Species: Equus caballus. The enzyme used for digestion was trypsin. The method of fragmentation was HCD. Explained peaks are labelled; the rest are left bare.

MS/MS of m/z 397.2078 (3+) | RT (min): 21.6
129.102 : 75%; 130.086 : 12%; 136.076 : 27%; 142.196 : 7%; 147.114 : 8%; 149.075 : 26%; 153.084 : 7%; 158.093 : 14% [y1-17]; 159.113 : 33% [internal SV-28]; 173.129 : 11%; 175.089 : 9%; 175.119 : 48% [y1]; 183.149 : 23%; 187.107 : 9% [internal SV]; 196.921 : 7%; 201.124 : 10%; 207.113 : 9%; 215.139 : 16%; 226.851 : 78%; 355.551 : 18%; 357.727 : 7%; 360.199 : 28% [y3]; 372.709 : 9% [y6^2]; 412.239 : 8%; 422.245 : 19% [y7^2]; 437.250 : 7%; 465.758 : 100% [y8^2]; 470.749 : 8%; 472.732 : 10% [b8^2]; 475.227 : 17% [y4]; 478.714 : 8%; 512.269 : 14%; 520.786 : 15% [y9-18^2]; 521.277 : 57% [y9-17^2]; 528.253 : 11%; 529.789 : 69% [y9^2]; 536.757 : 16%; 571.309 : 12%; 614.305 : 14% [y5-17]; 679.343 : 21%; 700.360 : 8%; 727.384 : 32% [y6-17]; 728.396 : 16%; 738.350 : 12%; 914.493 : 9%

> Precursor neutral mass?
The expression (m/z − 1.00728) × 3 evaluates to 1188.602 Da.

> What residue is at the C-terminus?
Arginine (R)

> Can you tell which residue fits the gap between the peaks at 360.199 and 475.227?
The step is 115.028; aspartate (D) has residue mass 115.027 and matches it.

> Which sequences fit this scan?
1. MQSVLRDNAR [0.99]

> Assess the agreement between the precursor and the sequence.
Taking 397.2084 as the calculated m/z, the error equals -1.5 ppm.